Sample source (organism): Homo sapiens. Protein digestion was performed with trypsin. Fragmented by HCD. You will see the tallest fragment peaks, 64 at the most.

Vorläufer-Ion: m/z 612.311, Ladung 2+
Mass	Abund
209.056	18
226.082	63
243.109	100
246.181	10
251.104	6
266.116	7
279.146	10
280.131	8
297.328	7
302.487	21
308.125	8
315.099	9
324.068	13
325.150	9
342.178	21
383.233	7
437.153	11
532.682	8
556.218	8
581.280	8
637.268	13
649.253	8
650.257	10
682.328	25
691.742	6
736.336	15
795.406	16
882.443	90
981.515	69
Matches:
#1 NQVSLTC(+119.00)LVK (0.85)
Chemical formula: C50H90N14O17S2
Monoisotopic mass: 1222.6050 Da
Bonds covered: 6 of 9
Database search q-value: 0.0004
Peak annotations: 246.181 [y2], 581.280 [y4], 682.328 [y5], 795.406 [y6], 882.443 [y7], 981.515 [y8], 243.109 [b2], 342.178 [b3], 226.082 [b2-NH3], 325.150 [b3-NH3], 324.068 [internal-TC(+119.00)], 437.153 [internal-LTC(+119.00)]